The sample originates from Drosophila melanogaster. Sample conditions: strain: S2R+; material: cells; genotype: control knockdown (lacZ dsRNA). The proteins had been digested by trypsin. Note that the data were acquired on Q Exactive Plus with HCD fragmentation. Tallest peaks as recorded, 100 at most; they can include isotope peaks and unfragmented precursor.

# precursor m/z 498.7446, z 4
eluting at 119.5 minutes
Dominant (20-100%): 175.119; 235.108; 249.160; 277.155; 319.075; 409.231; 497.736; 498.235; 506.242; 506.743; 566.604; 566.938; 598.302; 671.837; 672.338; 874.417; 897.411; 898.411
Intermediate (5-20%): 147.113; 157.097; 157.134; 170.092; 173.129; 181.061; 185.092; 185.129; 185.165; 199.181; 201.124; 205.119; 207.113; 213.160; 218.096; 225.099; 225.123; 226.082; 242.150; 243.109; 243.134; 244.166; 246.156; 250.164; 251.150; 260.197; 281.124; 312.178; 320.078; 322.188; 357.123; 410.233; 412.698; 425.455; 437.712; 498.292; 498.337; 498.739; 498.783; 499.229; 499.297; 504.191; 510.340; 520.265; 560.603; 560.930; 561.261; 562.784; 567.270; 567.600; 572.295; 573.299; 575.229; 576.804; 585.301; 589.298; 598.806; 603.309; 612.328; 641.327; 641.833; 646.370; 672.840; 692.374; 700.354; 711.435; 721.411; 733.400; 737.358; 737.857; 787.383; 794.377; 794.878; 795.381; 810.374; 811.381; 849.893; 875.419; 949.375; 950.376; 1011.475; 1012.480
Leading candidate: YLQNMFALHSSQYPHR (99%)
PTMs: none | Formula: C90H130N26O24S | Mass error: +1.0 ppm | Bonds covered: 14 of 15 | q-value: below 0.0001 | Protein: Large ribosomal subunit protein eL6 (RpL6, Q9V9W3) | Position in protein: 244-259 | Taxon: Drosophila melanogaster | Order not fixed by the main ion series: Y1-L2
Assignments: 157.134 int(AL-CO); 175.119 y1; 185.129 int(AL); 205.119 y3²⁺; 225.099 int(HS); 242.150 int(LQ); 243.109 int(QN); 249.160 a2; 250.164 a2+i; 251.150 int(LH); 277.155 b2; 312.178 y2; 322.188 int(ALH); 409.231 y3; 410.233 y3+i; 437.712 y7²⁺; 506.242 y8²⁺; 506.743 y8²⁺+i; 562.784 y9²⁺; 572.295 y4; 573.299 y4+i; 589.298 y10-H2O²⁺; 598.302 y10²⁺; 598.806 y10²⁺+i; 671.837 y11²⁺; 672.338 y11²⁺+i; 672.840 y11²⁺+2i; 700.354 y5; 737.358 y12²⁺; 737.857 y12²⁺+i; 787.383 y6; 794.377 y13²⁺; 794.878 y13²⁺+i; 795.381 y13²⁺+2i; 849.893 y14-NH3²⁺; 874.417 y7; 875.419 y7+i; 1011.475 y8; 1012.480 y8+i